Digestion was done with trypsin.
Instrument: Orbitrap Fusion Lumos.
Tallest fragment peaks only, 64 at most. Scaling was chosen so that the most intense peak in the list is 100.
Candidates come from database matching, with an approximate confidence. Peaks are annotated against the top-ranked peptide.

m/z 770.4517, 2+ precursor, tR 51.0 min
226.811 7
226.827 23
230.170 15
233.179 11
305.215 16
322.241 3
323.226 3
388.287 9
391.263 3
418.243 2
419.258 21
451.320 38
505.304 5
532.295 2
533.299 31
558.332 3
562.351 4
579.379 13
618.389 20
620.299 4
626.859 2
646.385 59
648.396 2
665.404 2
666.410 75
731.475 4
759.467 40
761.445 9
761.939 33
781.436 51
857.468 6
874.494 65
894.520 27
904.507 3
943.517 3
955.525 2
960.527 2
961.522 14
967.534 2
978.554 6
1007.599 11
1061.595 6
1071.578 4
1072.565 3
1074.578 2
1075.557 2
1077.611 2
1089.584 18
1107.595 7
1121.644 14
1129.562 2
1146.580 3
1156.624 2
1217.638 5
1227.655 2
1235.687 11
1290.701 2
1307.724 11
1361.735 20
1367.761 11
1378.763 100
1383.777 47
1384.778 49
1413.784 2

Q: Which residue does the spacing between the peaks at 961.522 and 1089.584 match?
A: The two peaks differ by 128.062; this matches glutamine (Q), residue mass 128.059.

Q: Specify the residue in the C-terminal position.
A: Lysine, symbol K.

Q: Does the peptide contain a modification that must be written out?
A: Yes, a TMTpro tag on the N-terminus and a TMTpro tag on K8.

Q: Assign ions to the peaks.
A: 451.320 -> y(1) | 579.379 -> y(2) | 666.410 -> y(3) | 781.436 -> y(4) | 894.520 -> y(5) | 1007.599 -> y(6) | 1121.644 -> y(7) | 419.258 -> b(1) | 533.299 -> b(2) | 646.385 -> b(3) | 759.467 -> b(4) | 874.494 -> b(5) | 961.522 -> b(6) | 1089.584 -> b(7) | 562.351 -> y(2)-NH3 | 648.396 -> y(3)-H2O | 857.468 -> b(5)-NH3 | 943.517 -> b(6)-H2O | 1071.578 -> b(7)-H2O | 1072.565 -> b(7)-NH3 | 391.263 -> a(1) | 505.304 -> a(2) | 618.389 -> a(3) | 731.475 -> a(4) | 1061.595 -> a(7) | 761.445 -> precursor-H2O^2+ | 761.939 -> precursor-NH3^2+ | 305.215 -> whole tag

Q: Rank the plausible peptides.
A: [TMTpro]-NNLIDSQK[TMTpro] [secure]

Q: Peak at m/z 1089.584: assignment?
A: m/z 1089.584 is due to b(7), that is, the first 7 residues (NNLIDSQ), charge 1+.

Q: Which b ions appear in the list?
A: b1, b2, b3, b4, b5, b6 and b7.